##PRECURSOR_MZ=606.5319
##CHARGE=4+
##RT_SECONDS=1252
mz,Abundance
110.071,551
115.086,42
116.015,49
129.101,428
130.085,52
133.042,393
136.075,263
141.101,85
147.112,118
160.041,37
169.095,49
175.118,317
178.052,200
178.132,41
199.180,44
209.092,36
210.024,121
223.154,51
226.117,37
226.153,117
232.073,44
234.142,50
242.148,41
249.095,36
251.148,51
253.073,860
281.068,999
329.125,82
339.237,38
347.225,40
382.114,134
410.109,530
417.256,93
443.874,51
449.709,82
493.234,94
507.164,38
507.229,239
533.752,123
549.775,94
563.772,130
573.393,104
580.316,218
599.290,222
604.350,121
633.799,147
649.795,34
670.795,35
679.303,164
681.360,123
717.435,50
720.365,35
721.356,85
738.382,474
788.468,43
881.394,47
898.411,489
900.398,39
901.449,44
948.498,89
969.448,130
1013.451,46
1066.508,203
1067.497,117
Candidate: C(pyrocam)HEPKLQHIAC(cam)PAC(cam)GTYNKR
ID confidence: 75%
Assignments: y1 = 175.12, y3 = 417.26, y4 = 580.32, y5 = 681.36, y6 = 738.38, y7 = 898.41, y7++ = 449.71, y8 = 969.45, y9 = 1066.51, y9++ = 533.75, b2 = 281.07, b3 = 410.11, b4 = 507.16, b8 = 1013.45, b8++ = 507.23, b9++ = 563.77, b10++ = 599.29, b11++ = 679.30, y6-H2O = 720.37, y6-NH3 = 721.36, y7-NH3 = 881.39, b11-NH3++ = 670.80, a1 = 116.02, a2 = 253.07, a3 = 382.11, int(PA-CO) = 141.10, int(PA) = 169.10, int(HI-CO) = 223.15, int(PK) = 226.15, int(AC(cam)) = 232.07, int(LQ) = 242.15, int(HI) = 251.15, int(AC(cam)P) = 329.13, int(PKL) = 339.24, int(PKLQH) = 604.35, int(PKLQHI) = 717.44, immonium H = 110.07, immonium C(cam) = 133.04, immonium Y = 136.08

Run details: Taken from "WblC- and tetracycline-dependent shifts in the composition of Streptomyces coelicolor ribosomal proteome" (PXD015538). The sample material stems from Streptomyces coelicolor A3(2). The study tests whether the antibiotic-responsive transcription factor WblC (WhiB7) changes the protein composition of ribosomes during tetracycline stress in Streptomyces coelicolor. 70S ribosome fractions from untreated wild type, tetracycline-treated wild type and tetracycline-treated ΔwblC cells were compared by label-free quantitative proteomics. The sample: strain: A3(2); material: 70S ribosome fraction; genotype: wild type; treatment: untreated. Digestion: trypsin. How were the spectra acquired? On Q Exactive, using HCD.